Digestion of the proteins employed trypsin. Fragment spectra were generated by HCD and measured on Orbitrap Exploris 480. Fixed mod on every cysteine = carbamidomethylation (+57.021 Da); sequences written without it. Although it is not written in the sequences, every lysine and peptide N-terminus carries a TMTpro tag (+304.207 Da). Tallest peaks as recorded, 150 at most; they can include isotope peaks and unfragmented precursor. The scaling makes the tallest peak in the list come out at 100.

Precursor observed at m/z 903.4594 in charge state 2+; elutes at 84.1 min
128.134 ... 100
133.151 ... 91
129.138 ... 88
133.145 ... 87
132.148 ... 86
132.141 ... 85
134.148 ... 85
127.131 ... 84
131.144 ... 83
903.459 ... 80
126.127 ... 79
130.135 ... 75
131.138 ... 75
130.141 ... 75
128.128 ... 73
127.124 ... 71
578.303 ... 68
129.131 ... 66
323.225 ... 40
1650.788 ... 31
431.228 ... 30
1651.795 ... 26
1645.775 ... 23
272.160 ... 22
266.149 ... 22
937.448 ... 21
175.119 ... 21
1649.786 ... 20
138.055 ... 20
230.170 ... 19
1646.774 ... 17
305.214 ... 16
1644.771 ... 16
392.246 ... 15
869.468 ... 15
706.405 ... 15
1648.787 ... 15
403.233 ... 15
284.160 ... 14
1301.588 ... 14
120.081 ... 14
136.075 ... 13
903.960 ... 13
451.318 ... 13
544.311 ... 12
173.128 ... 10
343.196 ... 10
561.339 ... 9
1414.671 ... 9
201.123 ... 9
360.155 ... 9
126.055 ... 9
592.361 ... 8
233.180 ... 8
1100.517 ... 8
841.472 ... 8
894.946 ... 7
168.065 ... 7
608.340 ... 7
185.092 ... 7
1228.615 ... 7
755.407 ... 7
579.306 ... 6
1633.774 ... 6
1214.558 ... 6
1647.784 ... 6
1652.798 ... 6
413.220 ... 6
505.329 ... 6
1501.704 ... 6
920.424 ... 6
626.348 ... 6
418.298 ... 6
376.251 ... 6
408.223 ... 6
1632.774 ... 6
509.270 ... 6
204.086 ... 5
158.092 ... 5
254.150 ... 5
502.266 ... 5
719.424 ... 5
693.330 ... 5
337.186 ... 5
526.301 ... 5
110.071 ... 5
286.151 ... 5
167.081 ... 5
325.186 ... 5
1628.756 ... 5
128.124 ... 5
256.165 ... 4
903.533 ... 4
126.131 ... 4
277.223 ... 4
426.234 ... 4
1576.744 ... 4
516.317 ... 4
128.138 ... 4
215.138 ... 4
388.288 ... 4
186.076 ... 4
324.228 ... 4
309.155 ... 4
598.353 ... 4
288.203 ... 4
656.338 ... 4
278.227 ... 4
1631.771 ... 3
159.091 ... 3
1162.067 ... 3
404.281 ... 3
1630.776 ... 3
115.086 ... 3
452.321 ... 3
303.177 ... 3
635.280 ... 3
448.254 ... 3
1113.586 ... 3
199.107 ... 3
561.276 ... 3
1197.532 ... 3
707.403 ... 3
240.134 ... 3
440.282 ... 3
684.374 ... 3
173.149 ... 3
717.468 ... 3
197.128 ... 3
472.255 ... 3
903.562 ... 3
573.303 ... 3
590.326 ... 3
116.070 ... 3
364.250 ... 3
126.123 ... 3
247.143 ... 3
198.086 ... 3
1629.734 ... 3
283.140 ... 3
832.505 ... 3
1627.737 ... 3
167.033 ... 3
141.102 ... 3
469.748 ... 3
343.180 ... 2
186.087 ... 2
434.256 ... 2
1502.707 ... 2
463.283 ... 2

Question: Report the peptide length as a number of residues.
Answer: A total of 13 residues.

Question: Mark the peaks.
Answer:
175.12 → y1 +R
303.18 → y3 +GA
578.30 → y5 +FQ
693.33 → y6 +D
937.45 → y8 +PF
1100.52 → y9 +Y
1214.56 → y10 +N
1301.59 → y11 +S
1414.67 → y12 +L
392.25 → b1 +S
505.33 → b2 +L
592.36 → b3 +S
706.41 → b4 +N
869.47 → b5 +Y
1113.59 → b7 +PF
1228.62 → b8 +D
158.09 → y1-NH3
286.15 → y3-NH3
561.28 → y5-NH3
920.42 → y8-NH3
1197.53 → y10-NH3
364.25 → a1
841.47 → a5
894.95 → precursor-NH3 2+
903.46 → precursor 2+
360.16 → int. PFD
635.28 → int. PFDFQ
120.08 → imm F
136.08 → imm Y
305.21 → tag ion
126.12 → tag reporter
126.13 → tag reporter
126.13 → tag reporter
127.12 → tag reporter
127.13 → tag reporter
128.12 → tag reporter
128.13 → tag reporter
128.13 → tag reporter
128.14 → tag reporter
129.13 → tag reporter
129.14 → tag reporter
130.14 → tag reporter
130.14 → tag reporter
131.14 → tag reporter
131.14 → tag reporter
132.14 → tag reporter
132.15 → tag reporter
133.15 → tag reporter
133.15 → tag reporter
134.15 → tag reporter
579.31 → y5 13C
707.40 → b4 13C
903.96 → precursor 2+ 13C

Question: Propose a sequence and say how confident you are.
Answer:
1. SLSNYPFDFQGAR, 0.99

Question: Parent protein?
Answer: Ectonucleoside triphosphate diphosphohydrolase 1 (ENTPD1, P49961), residues 155 to 167.

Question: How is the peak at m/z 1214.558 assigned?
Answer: m/z 1214.558 = y10; the last 10 residues (NYPFDFQGAR), charge 1+.

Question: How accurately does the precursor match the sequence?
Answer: -1.5 ppm, based on a calculated m/z of 903.4607.